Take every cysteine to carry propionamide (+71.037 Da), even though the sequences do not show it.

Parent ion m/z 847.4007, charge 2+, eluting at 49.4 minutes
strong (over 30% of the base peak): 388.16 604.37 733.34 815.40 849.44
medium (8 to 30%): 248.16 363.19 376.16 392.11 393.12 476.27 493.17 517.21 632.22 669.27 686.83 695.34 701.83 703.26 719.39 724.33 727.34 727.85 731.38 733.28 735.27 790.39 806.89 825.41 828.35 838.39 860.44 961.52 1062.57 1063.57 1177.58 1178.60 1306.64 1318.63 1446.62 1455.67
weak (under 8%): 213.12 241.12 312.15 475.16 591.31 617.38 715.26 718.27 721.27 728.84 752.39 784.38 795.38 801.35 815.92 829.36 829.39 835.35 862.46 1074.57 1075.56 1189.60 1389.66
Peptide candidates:
1. (+27.99)-DIMEDTIEDKLDTK (favoured, 80%)
2. none of these (outside chance, 20%)
Neutral mass: 1692.787 Da
Peaks accounted for: {"388.16": "b3", "604.37": "y5", "1446.62": "b12", "1063.57": "y9 M+1", "1062.57": "y9", "476.27": "y4", "719.39": "y6", "838.39": "parent-H2O²⁺", "961.52": "y8", "248.16": "y2", "1306.64": "y11", "632.22": "b5", "363.19": "y3", "828.35": "b7-H2O", "733.28": "b6", "1177.58": "y10", "517.21": "b4", "715.26": "b6-H2O"}

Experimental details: Organism of origin: Homo sapiens. Conditions of this sample: material: cerebral cortex; clinical group: chronic traumatic encephalopathy; extract: sarkosyl-insoluble fraction. Digestion enzyme: trypsin. Instrument for these spectra: timsTOF Pro.